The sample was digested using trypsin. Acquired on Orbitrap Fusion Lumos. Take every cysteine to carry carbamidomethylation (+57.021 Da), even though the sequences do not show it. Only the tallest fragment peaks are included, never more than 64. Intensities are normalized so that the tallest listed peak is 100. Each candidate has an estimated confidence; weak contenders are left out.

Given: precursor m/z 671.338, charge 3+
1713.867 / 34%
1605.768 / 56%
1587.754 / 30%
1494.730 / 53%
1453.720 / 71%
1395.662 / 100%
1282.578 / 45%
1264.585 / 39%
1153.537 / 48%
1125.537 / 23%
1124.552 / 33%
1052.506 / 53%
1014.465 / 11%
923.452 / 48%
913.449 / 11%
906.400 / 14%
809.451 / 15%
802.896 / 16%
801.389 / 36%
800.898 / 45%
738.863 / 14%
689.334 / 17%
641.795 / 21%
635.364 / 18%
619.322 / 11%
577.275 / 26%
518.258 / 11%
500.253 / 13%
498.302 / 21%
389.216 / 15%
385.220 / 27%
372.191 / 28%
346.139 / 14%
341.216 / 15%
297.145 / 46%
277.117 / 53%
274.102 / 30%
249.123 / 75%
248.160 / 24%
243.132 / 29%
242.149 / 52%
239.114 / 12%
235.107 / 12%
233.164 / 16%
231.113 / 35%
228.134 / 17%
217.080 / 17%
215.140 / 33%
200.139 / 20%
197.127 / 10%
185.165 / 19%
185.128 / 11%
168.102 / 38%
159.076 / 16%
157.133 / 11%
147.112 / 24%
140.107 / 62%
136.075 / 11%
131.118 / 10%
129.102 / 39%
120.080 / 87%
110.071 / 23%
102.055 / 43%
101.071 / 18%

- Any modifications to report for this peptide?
  None.

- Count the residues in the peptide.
  The peptide is 16 residues long.

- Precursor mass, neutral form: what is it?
  The expression (m/z − 1.00728) × 3 evaluates to 2010.992 Da.

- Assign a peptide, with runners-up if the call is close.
  EFLQVLETECQHLHTK [99%]

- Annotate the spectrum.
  {"1395.662": "y11", "120.080": "F immonium", "249.123": "a2", "1605.768": "y13-NH3", "277.117": "b2", "1494.730": "y12", "1052.506": "y8", "242.149": "LQ internal", "1153.537": "y9", "923.452": "y7", "1282.578": "y10", "102.055": "a1", "1264.585": "y10-H2O", "129.102": "y1-H2O", "215.140": "LE-CO internal", "243.132": "LE internal", "372.191": "b3-H2O", "385.220": "y3", "577.275": "y9²⁺", "147.112": "y1", "248.160": "y2", "110.071": "H immonium", "641.795": "y10²⁺", "498.302": "y4", "200.139": "QV-CO internal", "635.364": "y5", "101.071": "Q immonium", "228.134": "QV internal", "689.334": "y11-H2O²⁺", "802.896": "y13-H2O²⁺", "389.216": "FLQ internal", "341.216": "LQV internal", "738.863": "y12-H2O²⁺", "500.253": "b4-H2O", "239.114": "HT internal", "518.258": "b4"}